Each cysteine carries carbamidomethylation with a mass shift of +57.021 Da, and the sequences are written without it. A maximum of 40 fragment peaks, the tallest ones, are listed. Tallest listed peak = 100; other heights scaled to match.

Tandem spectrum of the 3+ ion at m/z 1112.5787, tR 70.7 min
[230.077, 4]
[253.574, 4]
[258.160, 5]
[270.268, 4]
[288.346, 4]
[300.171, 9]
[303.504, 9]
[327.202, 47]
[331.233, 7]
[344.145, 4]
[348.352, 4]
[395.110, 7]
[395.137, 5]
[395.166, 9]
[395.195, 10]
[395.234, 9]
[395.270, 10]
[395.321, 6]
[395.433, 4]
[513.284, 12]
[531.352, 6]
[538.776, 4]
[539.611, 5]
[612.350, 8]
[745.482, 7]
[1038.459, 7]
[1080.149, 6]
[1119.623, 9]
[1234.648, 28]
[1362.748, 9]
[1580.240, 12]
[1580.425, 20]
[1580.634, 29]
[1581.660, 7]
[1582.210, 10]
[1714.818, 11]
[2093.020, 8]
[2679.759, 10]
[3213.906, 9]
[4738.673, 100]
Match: NVIWVEDEKEGYVLADIKDTTGDTITVALK (prob. 90%)
Modified residues: none; Theoretical neutral mass: 3334.7184 Da; Precursor neutral mass: 3334.714 Da
Assignments: 327.202 [b3+]; 1234.648 [y12+]; 513.284 [b4+]; 1119.623 [y11+]; 1362.748 [y13+]; 612.350 [b5+]; 331.233 [y3+]; 745.482 [y7+]; 531.352 [y5+]; 344.145 [internal VED]

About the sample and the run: The sample derives from Schistosoma mansoni. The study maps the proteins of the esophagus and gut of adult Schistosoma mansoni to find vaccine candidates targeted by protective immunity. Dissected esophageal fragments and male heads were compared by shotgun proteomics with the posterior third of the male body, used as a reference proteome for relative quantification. Sample details: material: esophageal fragment; time: adult, 45 days after mouse infection. For digestion, trypsin was used.